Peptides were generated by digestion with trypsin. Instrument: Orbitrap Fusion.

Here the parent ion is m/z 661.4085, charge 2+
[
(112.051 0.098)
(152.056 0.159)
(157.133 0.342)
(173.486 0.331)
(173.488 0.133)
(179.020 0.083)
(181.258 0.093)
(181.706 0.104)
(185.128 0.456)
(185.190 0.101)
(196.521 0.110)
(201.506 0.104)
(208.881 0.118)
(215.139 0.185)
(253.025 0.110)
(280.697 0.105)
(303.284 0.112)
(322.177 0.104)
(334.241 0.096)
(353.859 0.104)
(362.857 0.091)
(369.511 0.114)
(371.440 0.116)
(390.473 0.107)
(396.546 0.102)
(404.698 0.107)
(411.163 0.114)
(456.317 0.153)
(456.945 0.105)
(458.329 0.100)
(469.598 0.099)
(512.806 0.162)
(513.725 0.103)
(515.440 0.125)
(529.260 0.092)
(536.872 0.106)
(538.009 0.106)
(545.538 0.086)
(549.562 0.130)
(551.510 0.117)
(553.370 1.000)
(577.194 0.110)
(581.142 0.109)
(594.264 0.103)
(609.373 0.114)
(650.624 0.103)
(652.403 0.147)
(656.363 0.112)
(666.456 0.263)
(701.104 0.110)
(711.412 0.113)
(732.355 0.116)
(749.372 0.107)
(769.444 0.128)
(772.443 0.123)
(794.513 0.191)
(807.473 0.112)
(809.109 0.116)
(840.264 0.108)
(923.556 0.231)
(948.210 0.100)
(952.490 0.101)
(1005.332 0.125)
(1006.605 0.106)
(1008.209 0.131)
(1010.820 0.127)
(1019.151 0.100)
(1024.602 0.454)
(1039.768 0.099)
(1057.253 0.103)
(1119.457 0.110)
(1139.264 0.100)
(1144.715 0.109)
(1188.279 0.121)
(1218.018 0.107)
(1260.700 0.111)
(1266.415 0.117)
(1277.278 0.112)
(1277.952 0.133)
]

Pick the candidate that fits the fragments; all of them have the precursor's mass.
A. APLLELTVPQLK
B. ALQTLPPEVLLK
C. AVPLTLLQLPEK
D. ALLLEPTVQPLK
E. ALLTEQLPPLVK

E (ALLTEQLPPLVK). The counts of b and y ions that match are 0 for A, 1 for B, 0 for C, 3 for D and 10 for E.

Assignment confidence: 99%
Marked peaks: a2 at 157.13, b2 at 185.13, y4 at 456.32, y9++ at 512.81, y5 at 553.37, prec-H2O++ at 652.40, b6 at 656.36, y6 at 666.46, b7 at 769.44, y7 at 794.51, y8 at 923.56, y9 at 1024.60